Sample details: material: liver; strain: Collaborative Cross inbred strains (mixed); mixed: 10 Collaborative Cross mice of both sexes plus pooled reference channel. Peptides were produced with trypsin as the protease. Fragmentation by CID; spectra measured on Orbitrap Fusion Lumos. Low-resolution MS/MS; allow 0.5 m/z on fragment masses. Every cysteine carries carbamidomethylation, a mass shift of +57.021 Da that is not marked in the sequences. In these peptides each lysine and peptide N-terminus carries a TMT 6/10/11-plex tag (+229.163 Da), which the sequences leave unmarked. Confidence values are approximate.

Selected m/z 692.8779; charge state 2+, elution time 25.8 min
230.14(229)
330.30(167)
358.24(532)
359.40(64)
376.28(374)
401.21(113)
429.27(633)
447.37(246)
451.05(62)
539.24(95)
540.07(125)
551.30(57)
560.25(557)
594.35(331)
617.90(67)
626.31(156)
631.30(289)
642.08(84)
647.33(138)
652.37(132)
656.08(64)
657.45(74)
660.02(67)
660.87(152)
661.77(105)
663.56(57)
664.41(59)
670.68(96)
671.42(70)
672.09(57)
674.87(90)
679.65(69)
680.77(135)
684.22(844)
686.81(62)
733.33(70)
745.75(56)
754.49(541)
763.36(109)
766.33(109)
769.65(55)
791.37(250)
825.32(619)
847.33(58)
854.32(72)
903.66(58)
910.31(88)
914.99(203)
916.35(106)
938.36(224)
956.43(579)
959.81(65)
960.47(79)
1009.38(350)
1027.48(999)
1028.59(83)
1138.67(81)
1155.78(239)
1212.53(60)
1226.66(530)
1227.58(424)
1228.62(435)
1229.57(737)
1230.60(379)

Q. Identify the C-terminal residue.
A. Residue: lysine (K).

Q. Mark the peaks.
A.
376.28 → y1 +K
447.37 → y2 +A
594.35 → y3 +F
754.49 → y4 +C
825.32 → y5 +A
956.43 → y6 +M
1027.48 → y7 +A
358.24 → b1 +Q
429.27 → b2 +A
560.25 → b3 +M
631.30 → b4 +A
791.37 → b5 +C
938.36 → b6 +F
1009.38 → b7 +A
330.30 → a1
401.21 → a2
763.36 → a5
684.22 → precursor-H2O 2+
359.40 → b1 isotope
1028.59 → y7 isotope

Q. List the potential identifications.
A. QAMACFAK
Confidence in the match: 99%